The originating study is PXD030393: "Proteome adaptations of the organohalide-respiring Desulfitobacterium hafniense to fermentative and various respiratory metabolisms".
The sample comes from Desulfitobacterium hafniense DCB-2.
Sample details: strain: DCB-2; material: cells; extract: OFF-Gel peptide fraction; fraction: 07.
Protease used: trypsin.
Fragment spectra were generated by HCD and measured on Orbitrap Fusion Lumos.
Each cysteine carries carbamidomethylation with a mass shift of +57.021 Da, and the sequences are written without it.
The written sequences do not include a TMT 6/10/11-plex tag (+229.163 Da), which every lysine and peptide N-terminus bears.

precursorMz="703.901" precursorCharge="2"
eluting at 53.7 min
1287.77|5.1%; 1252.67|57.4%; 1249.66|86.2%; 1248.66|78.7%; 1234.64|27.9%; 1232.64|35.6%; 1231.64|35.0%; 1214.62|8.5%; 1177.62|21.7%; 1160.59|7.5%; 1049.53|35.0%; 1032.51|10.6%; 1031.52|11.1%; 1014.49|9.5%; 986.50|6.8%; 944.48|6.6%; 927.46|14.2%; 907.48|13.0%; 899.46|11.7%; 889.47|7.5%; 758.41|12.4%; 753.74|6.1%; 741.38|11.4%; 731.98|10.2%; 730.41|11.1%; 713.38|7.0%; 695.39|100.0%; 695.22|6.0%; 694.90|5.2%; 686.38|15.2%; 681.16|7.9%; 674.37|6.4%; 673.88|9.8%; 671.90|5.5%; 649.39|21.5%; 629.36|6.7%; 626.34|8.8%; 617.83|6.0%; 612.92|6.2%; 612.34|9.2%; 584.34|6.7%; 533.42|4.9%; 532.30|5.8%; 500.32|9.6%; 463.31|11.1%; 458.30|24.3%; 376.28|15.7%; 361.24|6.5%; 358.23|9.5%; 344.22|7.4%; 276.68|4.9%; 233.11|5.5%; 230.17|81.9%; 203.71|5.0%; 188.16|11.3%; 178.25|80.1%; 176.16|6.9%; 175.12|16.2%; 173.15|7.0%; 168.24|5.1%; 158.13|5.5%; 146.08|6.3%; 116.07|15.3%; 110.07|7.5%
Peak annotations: 230.17 [cleaved tag] | 344.22 [b1] | 376.28 [y1] | 463.31 [y2] | 500.32 [b2] | 532.30 [y6²⁺] | 612.34 [b3-NH3] | 629.36 [b3] | 649.39 [y3] | 694.90 [precursor-H2O²⁺] | 695.39 [precursor-NH3²⁺] | 730.41 [a4] | 741.38 [b4-NH3] | 758.41 [b4] | 889.47 [y5-H2O] | 907.48 [y5] | 927.46 [b5-NH3] | 944.48 [b5] | 1014.49 [b6-NH3] | 1031.52 [b6]
Call: NREEWSK, 99%
Modified residues: only the fixed ones
Elemental formula: C56[13C]8H101N15[15N]2O18
Calculated monoisotopic mass: 1405.7720 Da
Explained intensity: 33%
Bond coverage: 6 of 6
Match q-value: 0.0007
Taxon: Desulfitobacterium hafniense